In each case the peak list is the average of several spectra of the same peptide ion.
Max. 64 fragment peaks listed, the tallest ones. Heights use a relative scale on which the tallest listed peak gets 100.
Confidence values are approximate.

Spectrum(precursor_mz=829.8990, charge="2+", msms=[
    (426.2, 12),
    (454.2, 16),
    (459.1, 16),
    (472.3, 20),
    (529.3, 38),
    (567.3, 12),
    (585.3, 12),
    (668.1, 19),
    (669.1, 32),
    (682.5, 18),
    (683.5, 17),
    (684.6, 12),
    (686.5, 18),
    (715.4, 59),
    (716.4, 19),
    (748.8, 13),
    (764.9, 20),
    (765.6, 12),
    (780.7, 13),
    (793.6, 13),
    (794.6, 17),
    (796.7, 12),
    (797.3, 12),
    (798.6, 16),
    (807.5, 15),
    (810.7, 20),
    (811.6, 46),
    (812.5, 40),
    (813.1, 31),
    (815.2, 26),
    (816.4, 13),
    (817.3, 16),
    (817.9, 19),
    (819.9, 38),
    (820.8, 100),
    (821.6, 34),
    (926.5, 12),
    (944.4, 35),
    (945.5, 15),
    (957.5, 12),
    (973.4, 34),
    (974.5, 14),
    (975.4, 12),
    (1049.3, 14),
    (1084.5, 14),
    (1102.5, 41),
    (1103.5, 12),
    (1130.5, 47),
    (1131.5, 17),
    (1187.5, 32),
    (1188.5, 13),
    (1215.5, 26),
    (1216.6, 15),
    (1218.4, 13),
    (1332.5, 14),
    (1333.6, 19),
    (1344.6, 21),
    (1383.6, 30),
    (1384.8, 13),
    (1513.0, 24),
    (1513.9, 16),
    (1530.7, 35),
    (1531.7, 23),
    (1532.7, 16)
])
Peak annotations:
y4 472.3
y5 529.3
y6 715.4
y8 973.4
y9 1102.5
y10 1215.5
y11 1344.6
y13 1530.7
b8 944.4
b9 1130.5
b10 1187.5
b12 1383.6
y9-H2O 1084.5
b4-H2O 426.2
b7-H2O 797.3
prec-H2O^2 820.8
y6 isotope 716.4
b8 isotope 945.5
y8 isotope 974.5
y9 isotope 1103.5
b9 isotope 1131.5
b10 isotope 1188.5
y10 isotope 1216.6
y13 isotope 1531.7
Suggested sequence: KGEELEEEWGPVEK
Conf.: firm
Other possibilities: -
PTMs: none; Elemental formula: C73H111N17O27; Calculated mass: 1657.7835 Da; Matched intensity: 48%; Bond coverage: 9 of 13; Taxon: Rattus norvegicus; Residues whose order the peaks leave open: G2-E3, P11-V12, E13-K14

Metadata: In terms of species, the sample is from Rattus norvegicus. MS/MS fragmentation: CID. Fragment tolerance: 0.5 m/z.